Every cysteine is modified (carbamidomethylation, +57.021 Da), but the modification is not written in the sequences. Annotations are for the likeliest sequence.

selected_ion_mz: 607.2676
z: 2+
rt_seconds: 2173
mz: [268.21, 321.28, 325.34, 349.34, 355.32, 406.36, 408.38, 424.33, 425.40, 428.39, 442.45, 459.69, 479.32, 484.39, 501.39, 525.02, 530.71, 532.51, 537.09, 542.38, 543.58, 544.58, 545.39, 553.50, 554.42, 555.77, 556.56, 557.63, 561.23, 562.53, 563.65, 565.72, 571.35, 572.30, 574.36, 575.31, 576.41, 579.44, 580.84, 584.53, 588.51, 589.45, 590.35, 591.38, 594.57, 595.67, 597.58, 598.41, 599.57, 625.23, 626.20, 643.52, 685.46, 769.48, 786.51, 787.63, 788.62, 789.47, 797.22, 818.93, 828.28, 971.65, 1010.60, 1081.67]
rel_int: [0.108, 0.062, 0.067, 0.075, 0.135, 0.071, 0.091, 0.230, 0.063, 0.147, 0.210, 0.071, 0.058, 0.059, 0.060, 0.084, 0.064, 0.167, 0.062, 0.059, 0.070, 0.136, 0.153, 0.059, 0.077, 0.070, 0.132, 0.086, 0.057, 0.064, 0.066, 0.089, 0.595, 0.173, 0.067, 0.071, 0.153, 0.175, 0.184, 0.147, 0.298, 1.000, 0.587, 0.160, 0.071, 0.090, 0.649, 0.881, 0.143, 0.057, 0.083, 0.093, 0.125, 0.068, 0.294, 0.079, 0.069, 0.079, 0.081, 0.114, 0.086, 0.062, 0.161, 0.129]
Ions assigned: 408.38 -> y4 | 571.35 -> y5 | 685.46 -> y6 | 786.51 -> y7 | 971.65 -> y9 | 428.39 -> b5 | 643.52 -> b7 | 1010.60 -> b10 | 1081.67 -> b11 | 554.42 -> y5-17 | 769.48 -> y7-17 | 789.47 -> b8-17 | 501.39 -> a6 | 598.41 -> p-18^2+ | 572.30 -> y5 M+1 | 787.63 -> y7 M+1
Hits:
1. GNAGQTNYGFAN | 99%
PTMs: none
Calculated mass: 1212.5160 Da
Bonds covered: 7 of 11
Species: Mus musculus
Measured neutral mass: 1212.521 Da
Peptide ends: one end was not made by the enzyme
Order taken from the database: G1-A3, G4-Q5, G9-F10

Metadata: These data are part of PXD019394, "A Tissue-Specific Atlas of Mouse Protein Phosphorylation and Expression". Sample: Mus musculus. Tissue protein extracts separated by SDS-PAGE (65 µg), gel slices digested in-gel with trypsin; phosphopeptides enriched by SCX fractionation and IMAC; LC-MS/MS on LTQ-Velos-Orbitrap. Sample conditions: run type: fraction series; material: brain; extract: whole proteome, in-gel tryptic digest; fraction: 2. The peptides result from digestion with trypsin. Peptide fragmentation: CID. MS2 resolution: low (0.5 m/z tolerance).